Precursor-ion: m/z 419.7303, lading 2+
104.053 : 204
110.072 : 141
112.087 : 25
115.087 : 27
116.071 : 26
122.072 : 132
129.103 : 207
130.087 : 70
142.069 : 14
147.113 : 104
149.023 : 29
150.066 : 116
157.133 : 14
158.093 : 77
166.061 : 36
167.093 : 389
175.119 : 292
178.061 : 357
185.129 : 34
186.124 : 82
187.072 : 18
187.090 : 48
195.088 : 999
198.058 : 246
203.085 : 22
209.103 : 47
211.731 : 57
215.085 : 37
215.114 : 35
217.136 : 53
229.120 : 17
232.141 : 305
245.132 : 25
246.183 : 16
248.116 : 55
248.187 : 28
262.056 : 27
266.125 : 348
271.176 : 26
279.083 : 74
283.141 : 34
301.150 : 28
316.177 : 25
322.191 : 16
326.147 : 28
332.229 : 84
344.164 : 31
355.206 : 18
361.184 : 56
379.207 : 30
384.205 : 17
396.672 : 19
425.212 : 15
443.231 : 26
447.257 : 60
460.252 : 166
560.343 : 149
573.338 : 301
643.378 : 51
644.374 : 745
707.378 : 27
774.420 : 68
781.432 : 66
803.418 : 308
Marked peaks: 175.119 -> y(1), 232.141 -> y(2), 361.184 -> y(3), 460.252 -> y(4), 573.338 -> y(5), 644.374 -> y(6), 781.432 -> y(7), 195.088 -> b(2), 266.125 -> b(3), 379.207 -> b(4), 158.093 -> y(1)-NH3, 215.114 -> y(2)-NH3, 248.116 -> b(3)-H2O, 167.093 -> a(2), 157.133 -> internal AI-CO, 185.129 -> internal AI, 187.072 -> internal EG, 209.103 -> internal HA, 229.120 -> internal VE, 110.072 -> Imm-H, 112.087 -> Imm-R-NH3
Peptide candidates:
- GHAIVEGR	99%
Modifications: none; Calculated monoisotopic mass: 837.4457 Da; Bonds covered: 7 of 7; From protein: Argininosuccinate synthase (argG, O34347); Residues: 346-353; Protein's organism: Bacillus subtilis; Observed mass: 837.446 Da

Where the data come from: The sample was sourced from Bacillus subtilis subsp. subtilis str. 168. Proteins were subjected to digestion with trypsin. MS/MS acquired on Q Exactive.